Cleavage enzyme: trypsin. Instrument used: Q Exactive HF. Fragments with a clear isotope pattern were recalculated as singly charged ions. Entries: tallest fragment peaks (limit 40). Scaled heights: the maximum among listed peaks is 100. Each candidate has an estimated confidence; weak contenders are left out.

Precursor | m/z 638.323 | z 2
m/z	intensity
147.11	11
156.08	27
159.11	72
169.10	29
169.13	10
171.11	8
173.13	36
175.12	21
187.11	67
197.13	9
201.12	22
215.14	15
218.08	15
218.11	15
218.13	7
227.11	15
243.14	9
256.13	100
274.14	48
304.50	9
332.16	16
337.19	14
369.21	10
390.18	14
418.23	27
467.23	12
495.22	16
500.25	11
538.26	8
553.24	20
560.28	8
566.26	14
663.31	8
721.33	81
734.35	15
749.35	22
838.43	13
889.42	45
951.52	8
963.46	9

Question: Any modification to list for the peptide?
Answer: No, nothing to report.

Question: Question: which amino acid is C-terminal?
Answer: Histidine [H].

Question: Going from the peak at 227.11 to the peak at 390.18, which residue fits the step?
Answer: The residue matching the gap of 163.07 is tyrosine (Y), residue mass 163.06.

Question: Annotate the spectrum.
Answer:
256.13 b3-H2O+
721.33 y6+
159.11 a2+
187.11 b2+
274.14 b3+
889.42 y8+
173.13 int SI-CO
169.10 b2-H2O+
156.08 y1+
201.12 int SI
553.24 y4+
495.22 int PAYY
332.16 int PAY
227.11 y2+
566.26 int PAYYA
337.19 int PAPA
390.18 y3+
500.25 int PAPAY
369.21 b4-H2O+
663.31 int PAPAYY

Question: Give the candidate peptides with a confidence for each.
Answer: SVSIPAPAYYAH (almost certain)